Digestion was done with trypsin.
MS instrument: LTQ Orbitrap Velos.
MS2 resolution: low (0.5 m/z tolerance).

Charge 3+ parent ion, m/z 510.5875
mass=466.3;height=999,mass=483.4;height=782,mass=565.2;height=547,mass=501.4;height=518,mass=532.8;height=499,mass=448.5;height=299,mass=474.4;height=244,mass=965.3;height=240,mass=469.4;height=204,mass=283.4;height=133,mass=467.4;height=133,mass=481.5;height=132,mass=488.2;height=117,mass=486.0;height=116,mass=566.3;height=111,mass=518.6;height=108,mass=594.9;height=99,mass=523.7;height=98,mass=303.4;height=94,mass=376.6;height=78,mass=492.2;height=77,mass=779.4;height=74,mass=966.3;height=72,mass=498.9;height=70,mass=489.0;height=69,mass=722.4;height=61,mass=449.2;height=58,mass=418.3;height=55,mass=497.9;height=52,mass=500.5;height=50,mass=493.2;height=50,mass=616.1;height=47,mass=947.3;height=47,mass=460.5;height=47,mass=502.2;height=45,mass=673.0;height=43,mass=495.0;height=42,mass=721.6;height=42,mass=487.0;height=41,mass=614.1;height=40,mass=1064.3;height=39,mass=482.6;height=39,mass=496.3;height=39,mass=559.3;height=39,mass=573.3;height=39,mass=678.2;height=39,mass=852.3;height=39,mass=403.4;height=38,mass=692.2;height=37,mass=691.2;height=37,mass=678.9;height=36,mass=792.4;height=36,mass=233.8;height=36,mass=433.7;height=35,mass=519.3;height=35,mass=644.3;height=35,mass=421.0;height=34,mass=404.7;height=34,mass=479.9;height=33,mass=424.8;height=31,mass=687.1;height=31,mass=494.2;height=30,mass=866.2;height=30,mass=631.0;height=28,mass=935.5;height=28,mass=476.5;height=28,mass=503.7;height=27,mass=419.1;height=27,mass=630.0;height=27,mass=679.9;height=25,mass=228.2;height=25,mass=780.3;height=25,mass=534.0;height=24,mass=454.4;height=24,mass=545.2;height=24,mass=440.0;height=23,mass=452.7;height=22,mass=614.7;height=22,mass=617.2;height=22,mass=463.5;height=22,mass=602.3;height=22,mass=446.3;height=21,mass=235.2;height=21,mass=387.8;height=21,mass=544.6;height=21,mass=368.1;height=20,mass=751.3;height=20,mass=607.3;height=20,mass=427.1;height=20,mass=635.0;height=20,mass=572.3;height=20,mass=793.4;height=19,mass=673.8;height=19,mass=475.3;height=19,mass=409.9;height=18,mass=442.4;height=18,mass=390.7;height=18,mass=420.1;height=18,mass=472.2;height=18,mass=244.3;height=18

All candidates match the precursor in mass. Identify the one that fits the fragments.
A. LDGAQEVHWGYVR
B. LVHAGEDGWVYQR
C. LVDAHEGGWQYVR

B
Ion types: b and y; matched: 6 for A, 18 for B and 12 for C.

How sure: near certain
Peak annotations:
- 303.4: y2 +QR
- 466.3: y3 +Y
- 565.2: y4 +V
- 283.4: y4^2
- 751.3: y5 +W
- 607.3: b6
- 722.4: b7 +D
- 779.4: b8 +G
- 965.3: b9 +W
- 483.4: b9^2
- 532.8: b10^2 +V
- 474.4: b9-H2O^2
- 523.7: b10-H2O^2
- 467.4: y3 iso1
- 566.3: y4 iso1
- 780.3: b8 iso1
- 966.3: b9 iso1